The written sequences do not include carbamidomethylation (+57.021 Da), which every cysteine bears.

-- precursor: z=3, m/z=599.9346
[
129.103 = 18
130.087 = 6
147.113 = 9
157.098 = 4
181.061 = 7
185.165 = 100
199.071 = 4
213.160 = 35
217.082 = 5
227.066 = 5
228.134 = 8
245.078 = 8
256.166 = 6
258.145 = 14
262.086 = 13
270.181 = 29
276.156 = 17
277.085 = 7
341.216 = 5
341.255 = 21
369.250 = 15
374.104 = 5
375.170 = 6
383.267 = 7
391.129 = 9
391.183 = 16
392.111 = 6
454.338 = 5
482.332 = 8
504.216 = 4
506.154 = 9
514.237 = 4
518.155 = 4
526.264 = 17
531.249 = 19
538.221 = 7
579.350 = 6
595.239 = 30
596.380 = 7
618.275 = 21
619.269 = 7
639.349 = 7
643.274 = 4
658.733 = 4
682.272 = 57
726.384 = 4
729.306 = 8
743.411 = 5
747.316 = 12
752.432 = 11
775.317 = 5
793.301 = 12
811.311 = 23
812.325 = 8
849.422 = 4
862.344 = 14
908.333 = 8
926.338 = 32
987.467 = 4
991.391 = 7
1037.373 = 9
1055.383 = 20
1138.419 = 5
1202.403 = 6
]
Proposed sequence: LVGVLNM(+15.99)EDESGM(+15.99)DEK (0.99)
Modified residues: oxidation on M7 and oxidation on M13 | Precursor mass error: +0.6 ppm | Intensity explained: 85% | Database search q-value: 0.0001 | Residues whose order the peaks leave open: L1-V2
Matched peaks:
mz,ion
147.113,y1
276.156,y2
391.183,y3
538.221,y4
595.239,y5
682.272,y6
811.311,y7
926.338,y8
1055.383,y9
1202.403,y10
658.733,y11^2
213.160,b2
270.181,b3
369.250,b4
482.332,b5
596.380,b6
743.411,b7
129.103,y1-H2O
130.087,y1-NH3
258.145,y2-H2O
618.275,y6-CH4SO
747.316,y7-CH4SO
793.301,y7-H2O
862.344,y8-CH4SO
908.333,y8-H2O
991.391,y9-CH4SO
1037.373,y9-H2O
1138.419,y10-CH4SO
579.350,b6-NH3
726.384,b7-NH3
185.165,a2
341.255,a4
454.338,a5
157.098,int(VG)
199.071,int(ES-H2O)
217.082,int(ES)
227.066,int(ED-H2O)
228.134,int(LN)
245.078,int(ED)
256.166,int(VGV)
262.086,int(NM(+15.99))
277.085,int(M(+15.99)E)
374.104,int(M(+15.99)ED-H2O)
375.170,int(LNM(+15.99))
391.129,int(NM(+15.99)E)
392.111,int(M(+15.99)ED)
504.216,int(LNM(+15.99)E)
506.154,int(NM(+15.99)ED)

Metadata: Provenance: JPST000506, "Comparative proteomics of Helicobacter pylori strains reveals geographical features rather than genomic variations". Sample details: organism: Helicobacter pylori. Digestion of the proteins employed trypsin.